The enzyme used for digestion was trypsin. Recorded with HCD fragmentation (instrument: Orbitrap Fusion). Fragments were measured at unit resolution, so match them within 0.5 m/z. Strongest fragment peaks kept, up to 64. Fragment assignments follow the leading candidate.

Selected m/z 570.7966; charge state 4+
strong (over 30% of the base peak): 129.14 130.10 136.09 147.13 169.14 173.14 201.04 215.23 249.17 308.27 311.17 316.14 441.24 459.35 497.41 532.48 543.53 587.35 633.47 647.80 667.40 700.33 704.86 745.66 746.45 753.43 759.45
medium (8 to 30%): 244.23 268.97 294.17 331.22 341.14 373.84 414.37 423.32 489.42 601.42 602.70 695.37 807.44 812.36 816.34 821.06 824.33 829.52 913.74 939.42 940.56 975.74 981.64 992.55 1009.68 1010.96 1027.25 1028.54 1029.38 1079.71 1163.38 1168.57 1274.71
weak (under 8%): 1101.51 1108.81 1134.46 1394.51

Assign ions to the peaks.
y1 147.13 | y3 331.22 | y4 459.35 | y5 587.35 | y5^2 294.17 | y6 700.33 | b3 308.27 | b12^2 647.80 | b13^2 704.86 | b18^2 975.74 | b19^2 1010.96 | y1-18 129.14 | y4-18 441.24 | y7-18 753.43 | b14-18^2 746.45

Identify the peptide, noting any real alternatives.
GLHPDSVDKDVMNTAIQQAIK
Assignment confidence: 99%
Other candidates: -